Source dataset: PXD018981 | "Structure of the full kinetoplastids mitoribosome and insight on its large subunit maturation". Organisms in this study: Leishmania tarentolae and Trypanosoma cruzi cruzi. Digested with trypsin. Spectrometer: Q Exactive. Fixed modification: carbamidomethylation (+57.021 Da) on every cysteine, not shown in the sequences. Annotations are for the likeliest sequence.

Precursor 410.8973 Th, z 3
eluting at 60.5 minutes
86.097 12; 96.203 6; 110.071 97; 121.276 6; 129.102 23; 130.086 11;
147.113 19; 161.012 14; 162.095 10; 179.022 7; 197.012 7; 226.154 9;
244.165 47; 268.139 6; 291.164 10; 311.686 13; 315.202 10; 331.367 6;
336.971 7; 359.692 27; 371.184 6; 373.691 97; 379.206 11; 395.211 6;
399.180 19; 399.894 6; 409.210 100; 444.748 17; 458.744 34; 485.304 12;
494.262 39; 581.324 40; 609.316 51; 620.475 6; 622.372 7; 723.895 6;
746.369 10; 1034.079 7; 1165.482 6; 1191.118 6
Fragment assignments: 147.113 is y1, 244.165 is y2, 315.202 is y3, 485.304 is y5, 622.372 is y6, 311.686 is y6 2+, 268.139 is b2, 399.180 is b3, 609.316 is b5, 746.369 is b6, 373.691 is b6 2+, 409.210 is b7 2+, 458.744 is b8 2+, 494.262 is b9 2+, 129.102 is y1-H2O, 130.086 is y1-NH3, 226.154 is y2-H2O, 371.184 is a3, 581.324 is a5, 379.206 is int HAVA, 86.097 is immonium L/I, 110.071 is immonium H
Top candidate: [-17.0265]-QRMPIHAVAPK, probability 99%
Molecular formula: C55H91N17O13S
Calculated monoisotopic mass: 1229.6703 Da
Share of listed intensity explained: 81%
Bonds covered: 8 of 10
Observed mass: 1229.670 Da
Residues whose order the peaks leave open: Q1-R2, P4-I5